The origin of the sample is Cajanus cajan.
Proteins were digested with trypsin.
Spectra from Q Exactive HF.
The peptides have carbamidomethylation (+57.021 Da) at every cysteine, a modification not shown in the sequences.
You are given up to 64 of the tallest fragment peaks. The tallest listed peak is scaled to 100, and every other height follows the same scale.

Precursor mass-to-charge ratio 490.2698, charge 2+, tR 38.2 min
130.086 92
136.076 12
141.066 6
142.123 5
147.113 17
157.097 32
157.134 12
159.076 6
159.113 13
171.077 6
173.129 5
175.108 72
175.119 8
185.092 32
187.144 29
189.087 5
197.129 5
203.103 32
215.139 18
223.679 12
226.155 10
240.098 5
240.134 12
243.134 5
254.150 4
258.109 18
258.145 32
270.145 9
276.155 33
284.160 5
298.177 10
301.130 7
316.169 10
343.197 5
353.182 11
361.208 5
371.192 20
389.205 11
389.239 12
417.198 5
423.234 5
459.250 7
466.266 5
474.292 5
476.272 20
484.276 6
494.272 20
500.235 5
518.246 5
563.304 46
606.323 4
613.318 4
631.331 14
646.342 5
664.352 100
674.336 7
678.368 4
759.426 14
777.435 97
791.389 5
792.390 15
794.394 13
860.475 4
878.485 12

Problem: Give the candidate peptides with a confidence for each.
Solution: TTLTSSIEK
Estimated confidence: very strong, 99%
Lower-ranked matches: nothing close

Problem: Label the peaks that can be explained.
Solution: {"664.35": "y6", "777.44": "y7", "130.09": "y1-NH3", "175.11": "a2", "563.30": "y5", "276.16": "y2", "203.10": "b2", "185.09": "b2-H2O", "258.15": "y2-H2O", "187.14": "internal TL-CO", "476.27": "y4", "215.14": "internal TL", "147.11": "y1", "759.43": "y7-H2O", "389.24": "y3", "878.49": "y8", "389.21": "internal LTSS", "298.18": "b3-H2O", "459.25": "y4-NH3", "171.08": "internal TS-H2O", "646.34": "y6-H2O", "197.13": "internal TL-H2O", "243.13": "internal IE", "189.09": "internal TS", "417.20": "internal SSIE", "860.48": "y8-H2O"}

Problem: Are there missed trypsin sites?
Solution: None.